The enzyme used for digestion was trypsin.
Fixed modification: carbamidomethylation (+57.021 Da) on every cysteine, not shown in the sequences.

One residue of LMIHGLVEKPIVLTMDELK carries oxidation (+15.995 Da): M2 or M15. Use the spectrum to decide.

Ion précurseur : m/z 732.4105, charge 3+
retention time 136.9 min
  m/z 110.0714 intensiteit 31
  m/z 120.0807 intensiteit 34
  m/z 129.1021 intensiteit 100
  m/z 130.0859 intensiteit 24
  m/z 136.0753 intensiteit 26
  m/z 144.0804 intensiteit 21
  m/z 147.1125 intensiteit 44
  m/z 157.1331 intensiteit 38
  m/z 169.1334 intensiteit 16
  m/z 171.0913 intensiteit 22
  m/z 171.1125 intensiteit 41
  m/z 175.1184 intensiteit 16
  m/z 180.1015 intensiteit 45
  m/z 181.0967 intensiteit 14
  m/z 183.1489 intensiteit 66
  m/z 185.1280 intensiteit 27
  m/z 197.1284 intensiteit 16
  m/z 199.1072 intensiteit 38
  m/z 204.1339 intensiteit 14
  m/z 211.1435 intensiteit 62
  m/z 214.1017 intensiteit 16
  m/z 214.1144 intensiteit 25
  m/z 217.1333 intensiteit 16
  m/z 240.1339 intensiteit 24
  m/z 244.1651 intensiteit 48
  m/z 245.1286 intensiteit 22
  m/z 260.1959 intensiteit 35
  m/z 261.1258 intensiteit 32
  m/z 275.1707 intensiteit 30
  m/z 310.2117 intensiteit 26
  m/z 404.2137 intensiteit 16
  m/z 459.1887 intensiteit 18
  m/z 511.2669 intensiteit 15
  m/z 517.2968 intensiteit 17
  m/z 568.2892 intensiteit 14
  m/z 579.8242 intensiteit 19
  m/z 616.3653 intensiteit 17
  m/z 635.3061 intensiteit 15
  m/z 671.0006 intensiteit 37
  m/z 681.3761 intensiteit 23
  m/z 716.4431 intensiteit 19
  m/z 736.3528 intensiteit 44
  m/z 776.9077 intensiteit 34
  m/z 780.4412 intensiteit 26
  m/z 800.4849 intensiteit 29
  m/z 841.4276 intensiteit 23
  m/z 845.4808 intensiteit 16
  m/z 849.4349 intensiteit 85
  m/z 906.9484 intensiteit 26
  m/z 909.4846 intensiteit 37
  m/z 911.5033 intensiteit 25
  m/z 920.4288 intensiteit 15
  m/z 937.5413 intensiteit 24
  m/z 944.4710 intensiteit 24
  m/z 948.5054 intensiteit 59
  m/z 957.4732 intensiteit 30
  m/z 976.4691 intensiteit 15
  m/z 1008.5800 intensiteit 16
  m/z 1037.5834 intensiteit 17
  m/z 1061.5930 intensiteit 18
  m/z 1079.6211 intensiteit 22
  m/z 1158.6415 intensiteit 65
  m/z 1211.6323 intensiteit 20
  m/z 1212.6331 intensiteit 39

What is seen for y(7) at 849.4349, y(8) at 948.5054 and y(10) at 1158.6415 fits M2 and does not fit M15. M2 carries the modification: LM[Oxidation]IHGLVEKPIVLTMDELK.

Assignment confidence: 0.99
Explained peaks: 110.0714 -> Imm-H, 129.1021 -> y(1)-H2O, 130.0859 -> y(1)-NH3, 147.1125 -> y(1), 197.1284 -> b(2)-CH4SO, 260.1959 -> y(2), 261.1258 -> b(2), 310.2117 -> b(3)-CH4SO, 511.2669 -> b(4), 568.2892 -> b(5), 579.8242 -> y(10)(2+), 635.3061 -> y(5), 681.3761 -> b(6), 716.4431 -> b(7)-CH4SO, 736.3528 -> y(6), 780.4412 -> b(7), 845.4808 -> b(8)-CH4SO, 849.4349 -> y(7), 909.4846 -> b(8), 911.5033 -> y(16)(2+), 948.5054 -> y(8), 1037.5834 -> b(9), 1061.5930 -> y(9), 1158.6415 -> y(10)